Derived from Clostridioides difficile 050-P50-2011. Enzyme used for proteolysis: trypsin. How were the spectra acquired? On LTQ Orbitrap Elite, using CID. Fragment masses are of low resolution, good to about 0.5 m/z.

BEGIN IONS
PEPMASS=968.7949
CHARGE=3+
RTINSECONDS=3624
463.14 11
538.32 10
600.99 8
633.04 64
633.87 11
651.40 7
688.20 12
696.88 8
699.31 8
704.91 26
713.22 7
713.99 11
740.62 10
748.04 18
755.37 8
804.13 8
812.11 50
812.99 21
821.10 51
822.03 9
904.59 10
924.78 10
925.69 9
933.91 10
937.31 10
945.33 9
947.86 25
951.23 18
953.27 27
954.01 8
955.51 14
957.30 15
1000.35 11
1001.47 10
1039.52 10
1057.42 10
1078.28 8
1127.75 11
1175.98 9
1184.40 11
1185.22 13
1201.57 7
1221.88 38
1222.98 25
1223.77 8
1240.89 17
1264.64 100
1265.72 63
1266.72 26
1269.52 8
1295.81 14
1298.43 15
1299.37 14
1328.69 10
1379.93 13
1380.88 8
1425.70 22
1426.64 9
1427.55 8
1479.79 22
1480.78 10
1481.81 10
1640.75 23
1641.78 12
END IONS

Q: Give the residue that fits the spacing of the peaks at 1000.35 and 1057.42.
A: A gap of 57.07 fits glycine (G), residue mass 57.02.

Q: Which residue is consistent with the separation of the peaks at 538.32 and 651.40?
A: Gap of 113.08 observed, consistent with residue mass 113.08 for leucine or isoleucine (L/I).

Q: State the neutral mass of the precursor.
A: That works out to 2903.363 Da: (m/z − 1.00728) × 3.

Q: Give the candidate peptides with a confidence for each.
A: NSNFPGHM[Oxidation]VGPDGVSQPQAAM[Oxidation]VILDYK
Probability: 0.99

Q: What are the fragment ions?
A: b4 (463.14); y4 (538.32); y11²⁺ (633.04); y5 (651.40); y12²⁺ (696.88); b14²⁺ (713.22); y13²⁺ (740.62); b15-H2O²⁺ (748.04); b16-H2O²⁺ (812.11); b16²⁺ (821.10); y17²⁺ or b18-H2O²⁺ (924.78); b18²⁺ (933.91); y18²⁺ (953.27); b9 (1000.35); y9 or b10-H2O (1039.52); b10 (1057.42); b21²⁺ (1078.28); b22²⁺ (1127.75); b23²⁺ (1184.40); y23²⁺ (1221.88); b24²⁺ (1240.89); y11 (1264.64); y11 M+1 (1265.72); b12 (1269.52); b25²⁺ (1298.43); b26²⁺ (1379.93); b14 (1425.70); b14 M+1 (1426.64); y13 (1479.79); y13 M+1 (1480.78); b16 (1640.75); b16 M+1 (1641.78)

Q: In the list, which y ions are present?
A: y4, y5, y11, y12, y13, y18 and y23.

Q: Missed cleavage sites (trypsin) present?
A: None were missed.

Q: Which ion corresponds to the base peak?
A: The peak at m/z 1264.64 belongs to y11, i.e. the last 11 residues (PQAAMVILDYK), charge 1+.

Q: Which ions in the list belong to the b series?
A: b4, b9, b10, b12, b14, b16, b18, b21, b22, b23, b24, b25 and b26.